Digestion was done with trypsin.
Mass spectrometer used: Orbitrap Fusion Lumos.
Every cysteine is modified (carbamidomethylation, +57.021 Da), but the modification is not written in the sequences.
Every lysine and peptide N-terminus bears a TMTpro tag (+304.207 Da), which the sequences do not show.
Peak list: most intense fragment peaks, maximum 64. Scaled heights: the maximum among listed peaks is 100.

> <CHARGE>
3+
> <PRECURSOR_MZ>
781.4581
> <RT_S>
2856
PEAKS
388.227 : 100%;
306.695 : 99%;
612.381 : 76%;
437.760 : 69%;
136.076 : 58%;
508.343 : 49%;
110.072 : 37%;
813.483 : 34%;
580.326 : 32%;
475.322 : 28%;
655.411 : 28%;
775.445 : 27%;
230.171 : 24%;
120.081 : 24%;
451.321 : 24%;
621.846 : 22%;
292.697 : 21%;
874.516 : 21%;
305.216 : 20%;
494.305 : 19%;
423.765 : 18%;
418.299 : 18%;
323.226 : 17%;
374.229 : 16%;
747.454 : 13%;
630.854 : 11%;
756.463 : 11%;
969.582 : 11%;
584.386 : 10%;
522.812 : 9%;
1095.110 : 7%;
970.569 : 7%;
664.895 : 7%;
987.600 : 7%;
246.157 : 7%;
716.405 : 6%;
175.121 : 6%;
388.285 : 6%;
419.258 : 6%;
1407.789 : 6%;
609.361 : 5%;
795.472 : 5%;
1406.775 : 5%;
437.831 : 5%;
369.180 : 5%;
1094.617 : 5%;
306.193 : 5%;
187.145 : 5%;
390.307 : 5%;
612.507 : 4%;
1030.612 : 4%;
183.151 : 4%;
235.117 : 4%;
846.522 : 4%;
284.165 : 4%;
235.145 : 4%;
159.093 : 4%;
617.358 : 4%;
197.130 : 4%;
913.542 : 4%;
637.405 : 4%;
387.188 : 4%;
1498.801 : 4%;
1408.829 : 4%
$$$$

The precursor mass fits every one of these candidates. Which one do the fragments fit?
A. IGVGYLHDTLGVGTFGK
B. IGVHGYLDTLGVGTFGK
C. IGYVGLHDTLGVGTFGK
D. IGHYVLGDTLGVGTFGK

Pick D, IGHYVLGDTLGVGTFGK. Matched b and y ion counts: 11 for A, 11 for B, 11 for C and 19 for D.

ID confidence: 90%
Assigned peaks:
y1	451.321
y2	508.343
y3	655.411
y4	756.463
y5	813.483
y7	969.582
b1	418.299
b2	475.322
b3	612.381
b3++	306.695
b4	775.445
b4++	388.227
b5	874.516
b5++	437.760
b6	987.600
b6++	494.305
b7++	522.812
b8++	580.326
b9++	630.854
y3-H2O	637.405
y5-H2O	795.472
b9-H2O++	621.846
a1	390.307
a3	584.386
a4	747.454
a5	846.522
LGDT internal	387.188
immonium H	110.072
immonium F	120.081
immonium Y	136.076
cleaved tag	305.216